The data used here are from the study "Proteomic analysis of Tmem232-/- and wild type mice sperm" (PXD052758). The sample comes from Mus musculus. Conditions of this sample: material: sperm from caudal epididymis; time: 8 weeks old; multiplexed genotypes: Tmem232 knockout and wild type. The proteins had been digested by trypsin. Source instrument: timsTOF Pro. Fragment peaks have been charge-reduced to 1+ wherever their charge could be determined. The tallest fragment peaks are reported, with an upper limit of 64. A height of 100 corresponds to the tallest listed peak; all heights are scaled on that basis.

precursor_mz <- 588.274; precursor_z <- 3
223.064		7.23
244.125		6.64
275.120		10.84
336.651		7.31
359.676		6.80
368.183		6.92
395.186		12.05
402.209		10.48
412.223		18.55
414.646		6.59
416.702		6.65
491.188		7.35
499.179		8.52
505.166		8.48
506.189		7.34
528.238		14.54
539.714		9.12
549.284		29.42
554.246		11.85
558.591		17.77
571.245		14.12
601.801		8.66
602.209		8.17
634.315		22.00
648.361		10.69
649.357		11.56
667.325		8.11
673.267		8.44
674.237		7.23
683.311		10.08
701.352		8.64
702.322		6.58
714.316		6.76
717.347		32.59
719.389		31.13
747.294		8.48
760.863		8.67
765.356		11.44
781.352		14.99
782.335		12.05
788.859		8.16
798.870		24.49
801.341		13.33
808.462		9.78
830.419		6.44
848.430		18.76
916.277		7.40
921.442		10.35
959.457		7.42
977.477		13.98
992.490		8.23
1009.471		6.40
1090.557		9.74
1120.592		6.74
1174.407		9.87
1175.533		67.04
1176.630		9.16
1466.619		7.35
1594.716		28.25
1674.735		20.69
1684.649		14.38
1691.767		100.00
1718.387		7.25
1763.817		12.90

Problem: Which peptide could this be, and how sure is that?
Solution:
* APC[+57.0215]TDQLEEAVHHQK (confident, 99%)

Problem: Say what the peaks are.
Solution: [(412.223, "y3"), (505.166, "int. C[+57.0215]TDQ"), (549.284, "y4"), (667.325, "y11++"), (719.389, "y6"), (788.859, "y13-H2O++"), (830.419, "y7-H2O"), (848.430, "y7"), (959.457, "y8-H2O"), (977.477, "y8"), (1090.557, "y9"), (1594.716, "y13"), (1674.735, "y14-NH3"), (1691.767, "y14")]

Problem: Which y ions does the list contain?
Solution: y3, y4, y6, y7, y8, y9, y11, y13 and y14.

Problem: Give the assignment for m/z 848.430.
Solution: The ion y7 gives the peak at m/z 848.430; it corresponds to the last 7 residues (EAVHHQK), charge 1+.

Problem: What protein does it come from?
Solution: ATP-binding cassette sub-family B member 5 (Abcb5, B5X0E4), residues 657 to 671.

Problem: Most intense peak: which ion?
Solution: Assignment for m/z 1691.767: y14, i.e. the last 14 residues (PCTDQLEEAVHHQK), charge 1+.